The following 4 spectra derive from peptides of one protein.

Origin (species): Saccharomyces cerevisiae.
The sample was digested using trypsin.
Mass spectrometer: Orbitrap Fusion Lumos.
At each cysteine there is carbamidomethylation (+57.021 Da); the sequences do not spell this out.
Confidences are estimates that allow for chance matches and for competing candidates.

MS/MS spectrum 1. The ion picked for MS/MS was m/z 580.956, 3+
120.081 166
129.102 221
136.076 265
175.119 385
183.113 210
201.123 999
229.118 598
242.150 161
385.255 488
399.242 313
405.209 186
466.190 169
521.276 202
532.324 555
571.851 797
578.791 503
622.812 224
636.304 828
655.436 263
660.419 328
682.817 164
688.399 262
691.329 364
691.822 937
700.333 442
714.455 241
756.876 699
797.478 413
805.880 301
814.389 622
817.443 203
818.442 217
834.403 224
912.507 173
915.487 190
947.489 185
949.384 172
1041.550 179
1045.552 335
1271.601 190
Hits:
1. LDLQDDEDHKFPIR: firm
Identified fragments: a2 (201.123), y11-NH3(2+) (691.822), y10(2+) (636.304), y12(2+) (756.876), y13(2+) (814.389), b2 (229.118), y4 (532.324), y9(2+) (578.791), y3 (385.255), y11(2+) (700.333), y6 (797.478), y1 (175.119), y11-H2O(2+) (691.329), y5 (660.419), y6(2+) (399.242), y13-NH3(2+) (805.880), y8(2+) (521.276), y10 (1271.601), y8 (1041.550), y7 (912.507), imm. F (120.081), internal LQ (242.150)

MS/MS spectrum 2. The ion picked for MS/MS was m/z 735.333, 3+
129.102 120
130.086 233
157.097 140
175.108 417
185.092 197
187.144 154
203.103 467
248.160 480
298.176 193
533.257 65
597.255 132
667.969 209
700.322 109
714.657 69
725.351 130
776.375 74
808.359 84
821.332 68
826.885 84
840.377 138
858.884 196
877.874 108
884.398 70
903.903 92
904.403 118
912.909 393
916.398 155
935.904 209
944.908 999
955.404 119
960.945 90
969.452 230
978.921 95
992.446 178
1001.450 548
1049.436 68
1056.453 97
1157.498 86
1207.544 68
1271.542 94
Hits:
1. TTIGDTTDKNTTDDKSM(ox)DTK: firm
Identified fragments: y17(2+) (944.908), y18(2+) (1001.450), y2 (248.160), b2 (203.103), a2 (175.108), y17-CH4SO(2+) (912.909), y1-NH3 (130.086), y18-CH4SO(2+) (969.452), y18(3+) (667.969), y17-H2O(2+) (935.904), b2-H2O (185.092), y15(2+) (858.884), b3-H2O (298.176), y18-H2O(2+) (992.446), y16(2+) (916.398), y7 (840.377), y5 (597.255), y6 (725.351), y1-H2O (129.102), y8 (955.404), y12(2+) (700.322), y9 (1056.453), b18(2+) (978.921), y11 (1271.542), y10 (1157.498), y15-CH4SO(2+) (826.885), y14(2+) (808.359), y7-CH4SO (776.375), y16-CH4SO(2+) (884.398), y11-CH4SO (1207.544), y5-CH4SO (533.257)

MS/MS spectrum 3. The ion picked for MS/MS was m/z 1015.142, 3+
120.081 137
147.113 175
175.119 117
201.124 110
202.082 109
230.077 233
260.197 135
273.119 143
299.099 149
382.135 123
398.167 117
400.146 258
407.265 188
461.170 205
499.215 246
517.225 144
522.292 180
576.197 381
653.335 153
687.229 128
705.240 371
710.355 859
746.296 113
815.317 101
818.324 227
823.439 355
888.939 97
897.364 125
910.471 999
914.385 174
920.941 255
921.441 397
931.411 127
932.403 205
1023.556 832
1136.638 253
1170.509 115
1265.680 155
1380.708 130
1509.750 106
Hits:
1. NDSTVNDSVISAPSM(ox)EDEILSLGMDFIK: firm
Identified fragments: y8 (910.471), y6 (710.355), y9 (1023.556), y16(2+) iso1 (921.441), internal PSM(ox)ED (576.197), internal PSM(ox)EDE (705.240), y7 (823.439), b4-H2O (400.146), y16(2+) (920.941), y10 (1136.638), b5-H2O (499.215), b2 (230.077), b9 (932.403), internal PSM(ox)E (461.170), y3 (407.265), y4 (522.292), y1 (147.113), b9-H2O (914.385), y11 (1265.680), y5 (653.335), b3-H2O (299.099), b5 (517.225), imm. F (120.081), y2 (260.197), y12 (1380.708), b7 (746.296), internal TV (201.124), a2 (202.082), y13 (1509.750), b8-H2O (815.317), y16-CH4SO(2+) (888.939)

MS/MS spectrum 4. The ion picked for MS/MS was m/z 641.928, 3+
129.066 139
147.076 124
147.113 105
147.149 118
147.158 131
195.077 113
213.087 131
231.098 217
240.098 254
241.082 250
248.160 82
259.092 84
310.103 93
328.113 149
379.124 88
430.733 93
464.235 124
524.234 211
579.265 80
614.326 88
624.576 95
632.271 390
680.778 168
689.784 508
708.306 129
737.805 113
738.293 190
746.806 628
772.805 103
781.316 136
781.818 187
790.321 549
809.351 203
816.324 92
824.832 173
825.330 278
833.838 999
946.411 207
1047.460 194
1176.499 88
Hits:
1. EQSSNDSETHTEDESTK: firm
Identified fragments: y15(2+) (833.838), y13(2+) (746.806), y14(2+) (790.321), y12(2+) (689.784), y11(2+) (632.271), y15-NH3(2+) (825.330), b2-H2O (240.098), b2-NH3 (241.082), internal ET (231.098), y9(2+) (524.234), y8 (946.411), y7 (809.351), y9 (1047.460), y13-NH3(2+) (738.293), y14-H2O(2+) iso1 (781.818), y15-H2O(2+) (824.832), y12-H2O(2+) (680.778), b3-NH3 (328.113), y14-H2O(2+) (781.316), internal ET-H2O (213.087), y6 (708.306), y4 (464.235), y13-H2O(2+) (737.805), y1 (147.113), y10 (1176.499), y2 (248.160), y5 (579.265)

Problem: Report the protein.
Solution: Condensin complex subunit 2 (BRN1, P38170).

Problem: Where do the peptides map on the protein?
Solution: NDSTVNDSVISAPSMEDEILSLGMDFIK (262-289), TTIGDTTDKNTTDDKSMDTK (431-450), LDLQDDEDHKFPIR (619-632), EQSSNDSETHTEDESTK (672-688).

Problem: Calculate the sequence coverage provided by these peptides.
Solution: Coverage by residue: 79 of 754 (10%).